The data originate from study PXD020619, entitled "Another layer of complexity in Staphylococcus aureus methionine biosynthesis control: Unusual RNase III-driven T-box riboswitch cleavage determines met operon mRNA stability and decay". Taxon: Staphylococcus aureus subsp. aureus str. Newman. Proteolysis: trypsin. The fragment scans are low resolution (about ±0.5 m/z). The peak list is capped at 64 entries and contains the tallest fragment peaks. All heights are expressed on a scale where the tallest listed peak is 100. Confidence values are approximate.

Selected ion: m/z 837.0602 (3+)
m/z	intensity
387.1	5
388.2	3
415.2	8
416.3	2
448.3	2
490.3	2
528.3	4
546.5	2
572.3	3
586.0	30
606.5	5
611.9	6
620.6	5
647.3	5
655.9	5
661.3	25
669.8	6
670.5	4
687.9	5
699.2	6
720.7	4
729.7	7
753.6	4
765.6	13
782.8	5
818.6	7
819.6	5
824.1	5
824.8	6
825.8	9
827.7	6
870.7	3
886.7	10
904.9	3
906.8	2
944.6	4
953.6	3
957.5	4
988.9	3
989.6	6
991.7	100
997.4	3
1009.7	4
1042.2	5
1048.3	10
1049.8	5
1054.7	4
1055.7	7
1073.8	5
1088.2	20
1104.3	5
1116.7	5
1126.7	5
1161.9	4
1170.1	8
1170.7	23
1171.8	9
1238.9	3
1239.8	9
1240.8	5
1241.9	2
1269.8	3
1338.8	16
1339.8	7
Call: EESENIMAVPAVFLNGEEFGNGR (90%)
Mods: none; Backbone bonds with an ion: 2 of 22; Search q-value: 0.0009; Protein's organism: Staphylococcus aureus; Neutral mass: 2508.159 Da; Residues whose order the peaks leave open: E1-A11, F13-R23
Peak annotations:
y11 2+	620.6
b8-H2O	886.7
y11	1239.8
y11 13C	1240.8
y12	1338.8
y12 13C	1339.8